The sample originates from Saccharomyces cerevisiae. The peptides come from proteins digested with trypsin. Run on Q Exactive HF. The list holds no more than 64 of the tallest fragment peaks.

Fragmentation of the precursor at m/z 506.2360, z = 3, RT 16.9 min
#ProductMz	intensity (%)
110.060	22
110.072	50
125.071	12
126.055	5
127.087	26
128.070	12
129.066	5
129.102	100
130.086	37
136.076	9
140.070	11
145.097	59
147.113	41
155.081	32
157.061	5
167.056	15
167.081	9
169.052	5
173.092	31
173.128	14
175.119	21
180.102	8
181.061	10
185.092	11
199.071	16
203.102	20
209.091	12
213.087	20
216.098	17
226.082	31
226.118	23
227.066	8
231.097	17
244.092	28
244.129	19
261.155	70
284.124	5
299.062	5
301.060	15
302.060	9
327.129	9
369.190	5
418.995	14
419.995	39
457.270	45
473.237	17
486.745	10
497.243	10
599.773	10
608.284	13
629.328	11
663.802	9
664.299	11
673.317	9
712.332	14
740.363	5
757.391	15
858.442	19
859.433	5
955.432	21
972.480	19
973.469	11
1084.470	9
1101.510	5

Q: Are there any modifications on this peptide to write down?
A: No, none to report.

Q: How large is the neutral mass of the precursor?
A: It comes to 1515.686 Da, via (m/z − 1.00728) × 3.

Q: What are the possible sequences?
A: ATENENTQRPDNK (firm, 99%)

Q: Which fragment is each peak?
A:
- y1, 147.11
- y2, 261.16
- y4, 473.24
- y5, 629.33
- y6, 757.39
- y7, 858.44
- y8, 972.48
- y8(2+), 486.75
- y9, 1101.51
- y10(2+), 608.28
- b2, 173.09
- y1-H2O, 129.10
- y1-NH3, 130.09
- y2-NH3, 244.13
- y6-NH3, 740.36
- y10-NH3(2+), 599.77
- y11-H2O(2+), 663.80
- y11-NH3(2+), 664.30
- b2-H2O, 155.08
- b3-H2O, 284.12
- a2, 145.10
- int PDN, 327.13
- int RPD, 369.19
- int QRPD, 497.24

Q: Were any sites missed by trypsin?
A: No.

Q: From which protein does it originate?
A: SAGA complex subunit NGG1 (NGG1, P32494), residues 194 to 206.

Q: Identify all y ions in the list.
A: y1, y2, y4, y5, y6, y7, y8, y9 and y10.